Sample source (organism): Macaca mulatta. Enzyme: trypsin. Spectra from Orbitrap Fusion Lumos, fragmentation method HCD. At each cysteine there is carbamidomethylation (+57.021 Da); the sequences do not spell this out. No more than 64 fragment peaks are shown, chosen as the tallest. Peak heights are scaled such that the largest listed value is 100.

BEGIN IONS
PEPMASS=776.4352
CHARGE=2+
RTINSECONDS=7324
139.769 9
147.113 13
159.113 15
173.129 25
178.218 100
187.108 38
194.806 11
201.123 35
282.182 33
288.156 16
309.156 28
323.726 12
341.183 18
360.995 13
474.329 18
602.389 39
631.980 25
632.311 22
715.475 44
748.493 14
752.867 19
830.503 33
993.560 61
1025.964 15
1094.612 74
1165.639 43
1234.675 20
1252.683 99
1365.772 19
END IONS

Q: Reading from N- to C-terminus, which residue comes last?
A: That is lysine (K).

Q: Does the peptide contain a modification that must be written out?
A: No reportable modification.

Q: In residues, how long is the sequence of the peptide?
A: Number of residues: 15.

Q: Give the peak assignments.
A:
| m/z | ion |
|---|---|
| 147.113 | y1 |
| 474.329 | y4 |
| 602.389 | y6 |
| 715.475 | y7 |
| 830.503 | y8 |
| 993.560 | y9 |
| 1094.612 | y10 |
| 1165.639 | y11 |
| 1252.683 | y12 |
| 1365.772 | y13 |
| 187.108 | b2 |
| 1234.675 | y12-18 |
| 282.182 | b3-18 |
| 159.113 | a2 |
| 173.129 | int SI-28 |
| 201.123 | int SI |
| 288.156 | int SIS |

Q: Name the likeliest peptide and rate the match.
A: VSISATYDLGATLLK 0.99